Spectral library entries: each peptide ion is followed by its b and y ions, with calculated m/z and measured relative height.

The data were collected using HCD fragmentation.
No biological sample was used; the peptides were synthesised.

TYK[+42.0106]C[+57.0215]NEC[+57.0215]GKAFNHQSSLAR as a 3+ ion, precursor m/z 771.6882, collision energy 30
-----
175.119 / 6 (y1)
265.118 / 18 (b2)
399.714 / 15 (y7++)
435.224 / 25 (b3)
456.736 / 5 (y8++)
533.304 / 18 (y5)
658.347 / 13 (y12++)
661.363 / 20 (y6)
738.362 / 36 (y13++)
798.422 / 18 (y7)
802.884 / 13 (y14++)
859.905 / 35 (y15++)
912.465 / 7 (y8)
939.920 / 100 (y16++)
1024.973 / 72 (y17++)
1059.533 / 14 (y9)
1130.570 / 15 (y10)
-----

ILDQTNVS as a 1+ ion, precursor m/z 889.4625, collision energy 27
-----
227.175 / 18 (b2)
319.161 / 22 (y3)
470.261 / 21 (b4)
571.309 / 100 (b5)
685.352 / 20 (b6)
784.420 / 61 (b7)
-----

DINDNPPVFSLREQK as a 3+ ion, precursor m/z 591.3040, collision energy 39
-----
147.113 / 9 (y1)
229.118 / 19 (b2)
275.171 / 3 (y2)
343.161 / 4 (b3)
380.719 / 2 (y6++)
404.214 / 2 (y3)
454.253 / 7 (y7++)
458.188 / 2 (b4)
503.788 / 6 (y8++)
552.314 / 49 (y9++)
560.315 / 5 (y4)
572.231 / 1 (b5)
600.840 / 100 (y10++)
673.399 / 9 (y5)
684.849 / 1 (b12++)
760.431 / 29 (y6)
907.500 / 60 (y7)
1006.568 / 24 (y8)
1103.621 / 77 (y9)
1200.674 / 24 (y10)
1314.716 / 1 (y11)
-----

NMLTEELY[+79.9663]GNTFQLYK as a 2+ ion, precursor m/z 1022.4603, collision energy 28
-----
147.113 / 18 (y1)
246.091 / 99 (b2)
310.176 / 32 (y2)
359.175 / 100 (b3)
423.260 / 18 (y3)
460.222 / 13 (b4)
551.319 / 14 (y4)
698.387 / 17 (y5)
718.308 / 11 (b6)
970.499 / 84 (y8)
1213.529 / 60 (y9)
1326.613 / 58 (y10)
1584.698 / 15 (y12)
1685.746 / 54 (y13)
-----